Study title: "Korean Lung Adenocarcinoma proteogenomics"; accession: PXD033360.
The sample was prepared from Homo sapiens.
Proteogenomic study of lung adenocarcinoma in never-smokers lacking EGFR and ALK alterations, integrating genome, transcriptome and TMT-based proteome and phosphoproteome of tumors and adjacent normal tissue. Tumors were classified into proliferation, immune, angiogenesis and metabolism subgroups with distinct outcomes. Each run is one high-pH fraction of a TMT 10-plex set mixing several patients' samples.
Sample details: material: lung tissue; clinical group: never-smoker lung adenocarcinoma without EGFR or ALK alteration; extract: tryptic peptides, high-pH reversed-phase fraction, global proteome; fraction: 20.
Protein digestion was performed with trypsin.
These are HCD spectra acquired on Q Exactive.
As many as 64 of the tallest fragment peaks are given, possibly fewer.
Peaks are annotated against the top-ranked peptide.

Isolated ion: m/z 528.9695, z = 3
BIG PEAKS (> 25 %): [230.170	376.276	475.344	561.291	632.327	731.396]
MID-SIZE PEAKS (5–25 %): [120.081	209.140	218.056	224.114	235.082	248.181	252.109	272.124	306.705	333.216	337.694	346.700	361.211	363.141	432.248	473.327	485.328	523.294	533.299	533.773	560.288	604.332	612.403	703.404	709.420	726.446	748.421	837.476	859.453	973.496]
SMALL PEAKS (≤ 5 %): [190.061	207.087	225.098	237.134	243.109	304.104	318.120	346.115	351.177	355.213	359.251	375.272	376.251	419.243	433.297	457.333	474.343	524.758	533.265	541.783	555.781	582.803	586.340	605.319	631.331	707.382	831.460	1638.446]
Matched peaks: 376.276 (y1) | 475.344 (y2) | 612.403 (y3) | 306.705 (y3^2+) | 726.446 (y4) | 361.211 (b1) | 432.248 (b2) | 561.291 (b3) | 632.327 (b4) | 731.396 (b5) | 859.453 (b6) | 973.496 (b7) | 555.781 (b8^2+) | 605.319 (b9^2+) | 359.251 (y1-NH3) | 457.333 (y2-H2O) | 709.420 (y4-NH3) | 355.213 (y4-NH3^2+) | 837.476 (y5-NH3) | 419.243 (y5-NH3^2+) | 604.332 (y9-NH3^2+) | 333.216 (a1) | 533.299 (a3) | 703.404 (a5) | 831.460 (a6) | 523.294 (p-NH3^3+) | 209.140 (int. HV-CO) | 224.114 (int. NH-CO) | 237.134 (int. HV) | 243.109 (int. QN) | 252.109 (int. NH) | 272.124 (int. AEA) | 351.177 (int. NHV) | 230.170 (cleaved tag)
Matches:
1) (+229.16)-MAEAVQNHVK(+229.16) 99%
PTMs: a TMT 6/10/11-plex tag on the N-terminus and a TMT 6/10/11-plex tag on K10 | Precursor mass error: +0.5 ppm | Share of listed intensity explained: 80% | From protein: Thioredoxin reductase 2, mitochondrial (TXNRD2, Q9NNW7) | Residues: 128-137 | Order taken from the database: none